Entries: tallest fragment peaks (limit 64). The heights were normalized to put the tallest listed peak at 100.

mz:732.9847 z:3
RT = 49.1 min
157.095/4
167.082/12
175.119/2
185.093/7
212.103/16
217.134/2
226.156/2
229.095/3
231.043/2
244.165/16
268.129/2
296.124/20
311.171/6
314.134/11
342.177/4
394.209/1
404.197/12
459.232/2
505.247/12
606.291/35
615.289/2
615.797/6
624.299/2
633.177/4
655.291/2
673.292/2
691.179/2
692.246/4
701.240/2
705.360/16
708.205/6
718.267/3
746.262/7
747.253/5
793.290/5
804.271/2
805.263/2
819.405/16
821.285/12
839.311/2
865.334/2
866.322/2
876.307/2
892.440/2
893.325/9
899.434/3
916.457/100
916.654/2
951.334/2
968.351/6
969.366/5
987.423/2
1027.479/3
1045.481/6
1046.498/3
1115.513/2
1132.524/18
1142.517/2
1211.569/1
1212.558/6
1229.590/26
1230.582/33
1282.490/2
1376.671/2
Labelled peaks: 244.165 is y2+, 404.197 is y3+, 505.247 is y4+, 606.291 is y5+, 705.360 is y6+, 819.405 is y7+, 916.457 is y8+, 1045.481 is y9+, 1132.524 is y10+, 1229.590 is y11+, 615.289 is y11++, 1376.671 is y12+, 708.205 is b4+, 821.285 is b5+, 968.351 is b6+, 226.156 is y2-H2O+, 899.434 is y8-NH3+, 1027.479 is y9-H2O+, 1115.513 is y10-NH3+, 1211.569 is y11-H2O+, 1212.558 is y11-NH3+, 691.179 is b4-NH3+, 804.271 is b5-NH3+, 951.334 is b6-NH3+, 793.290 is a5+, 157.095 is PS-CO internal, 167.082 is PS-H2O internal, 185.093 is PS internal, 212.103 is PN internal, 229.095 is NN internal, 296.124 is PSE-H2O internal, 311.171 is PNV internal, 314.134 is PSE internal, 342.177 is NNI internal, 624.299 is PSEPNV internal
Sequences that fit:
1) AC(+305.07)NNIFPSEPNVTTC(+57.02)PK 0.85
Elemental formula: C90H141N25O33S3
Share of listed intensity explained: 78%
Taxon: Sordaria macrospora
Observed mass: 2195.932 Da
Residues the ladder does not order: A1-N4, P16-K17

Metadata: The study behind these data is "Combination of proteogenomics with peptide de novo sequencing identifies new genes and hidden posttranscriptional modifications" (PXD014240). The sample comes from Sordaria macrospora. Conditions of this sample: strain: R19027 (wild type); genotype: wild type; genome: PRJNA391581; material: mycelium; time: 7 days; medium: BMM liquid medium; method: trypsin digestion, pH 8. The digestion used trypsin.